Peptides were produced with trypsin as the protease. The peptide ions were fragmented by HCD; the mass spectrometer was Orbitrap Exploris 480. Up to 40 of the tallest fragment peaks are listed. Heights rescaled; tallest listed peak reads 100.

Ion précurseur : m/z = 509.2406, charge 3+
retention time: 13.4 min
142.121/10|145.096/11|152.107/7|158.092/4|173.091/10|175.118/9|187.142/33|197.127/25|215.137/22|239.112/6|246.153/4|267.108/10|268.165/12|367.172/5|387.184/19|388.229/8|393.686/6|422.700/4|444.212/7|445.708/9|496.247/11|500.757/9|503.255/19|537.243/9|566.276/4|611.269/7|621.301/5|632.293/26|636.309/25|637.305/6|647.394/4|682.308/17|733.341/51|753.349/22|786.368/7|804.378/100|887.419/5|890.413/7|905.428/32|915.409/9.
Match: HEQAAVHAADAYSR
P(correct): 0.99
Mods: none; Molecular formula: C64H96N22O22; Precursor mass error: -4.6 ppm; Bond coverage: 9 of 13; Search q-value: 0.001; Stretches of unproven order: H1-E2, A11-S13
Peak labels:
| m/z | ion |
|---|---|
| 158.092 | y1-17 |
| 175.118 | y1 |
| 239.112 | a2 |
| 267.108 | b2 |
| 367.172 | a3 |
| 387.184 | b7^2 |
| 422.700 | b8^2 |
| 445.708 | y8^2 |
| 496.247 | y4 |
| 537.243 | b5 |
| 566.276 | y11^2 |
| 611.269 | y5 |
| 621.301 | y12-18^2 |
| 636.309 | b6 |
| 682.308 | y6 |
| 753.349 | y7 |
| 890.413 | y8 |
Further peaks fit a co-eluting peptide: LTATEDAAAR (2+, m/z 509.76): b2 215.137, y2 246.153, y4 388.229, y5 503.255, y6 632.293, y7 733.341, y8 804.378, y9 905.428